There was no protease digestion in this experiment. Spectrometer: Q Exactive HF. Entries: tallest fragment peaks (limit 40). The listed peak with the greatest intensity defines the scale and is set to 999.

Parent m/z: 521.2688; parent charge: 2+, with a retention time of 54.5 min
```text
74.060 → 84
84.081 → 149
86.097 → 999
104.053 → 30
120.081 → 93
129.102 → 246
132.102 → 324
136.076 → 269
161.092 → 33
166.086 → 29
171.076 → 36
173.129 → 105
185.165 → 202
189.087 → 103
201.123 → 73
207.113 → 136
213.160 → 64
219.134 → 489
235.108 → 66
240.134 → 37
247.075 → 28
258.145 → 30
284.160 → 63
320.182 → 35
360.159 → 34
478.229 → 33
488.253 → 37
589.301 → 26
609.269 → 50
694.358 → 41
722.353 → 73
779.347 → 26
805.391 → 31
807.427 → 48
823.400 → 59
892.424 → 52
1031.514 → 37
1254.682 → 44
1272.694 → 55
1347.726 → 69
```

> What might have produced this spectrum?
YAKDMLTSL
Posterior probability: 0.99
Not ruled out: none found

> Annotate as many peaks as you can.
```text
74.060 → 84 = immonium T
84.081 → 149 = immonium K-NH3
86.097 → 999 = immonium L/I
104.053 → 30 = immonium M
120.081 → 93 = none
129.102 → 246 = none
132.102 → 324 = y1
136.076 → 269 = immonium Y
161.092 → 33 = int TS-CO
166.086 → 29 = none
171.076 → 36 = int TS-H2O
173.129 → 105 = none
185.165 → 202 = none
189.087 → 103 = int TS
201.123 → 73 = y2-H2O
207.113 → 136 = a2
213.160 → 64 = none
219.134 → 489 = y2
235.108 → 66 = b2
240.134 → 37 = none
247.075 → 28 = int DM
258.145 → 30 = none
284.160 → 63 = none
320.182 → 35 = y3
360.159 → 34 = int DML
478.229 → 33 = b4
488.253 → 37 = int KDML
589.301 → 26 = none
609.269 → 50 = b5
694.358 → 41 = a6
722.353 → 73 = b6
779.347 → 26 = none
805.391 → 31 = b7-H2O
807.427 → 48 = y7
823.400 → 59 = b7
892.424 → 52 = b8-H2O
1031.514 → 37 = none
1254.682 → 44 = none
1272.694 → 55 = none
1347.726 → 69 = none
```

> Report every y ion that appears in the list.
y1, y2, y3 and y7.

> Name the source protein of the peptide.
Coiled-coil domain-containing protein 82 (CCDC82, Q8N4S0, Homo sapiens), residues 369 to 377.

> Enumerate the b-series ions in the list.
b2, b4, b5, b6 and b7.

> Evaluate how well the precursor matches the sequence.
The calculated m/z is 521.2679, so the error is +1.7 ppm.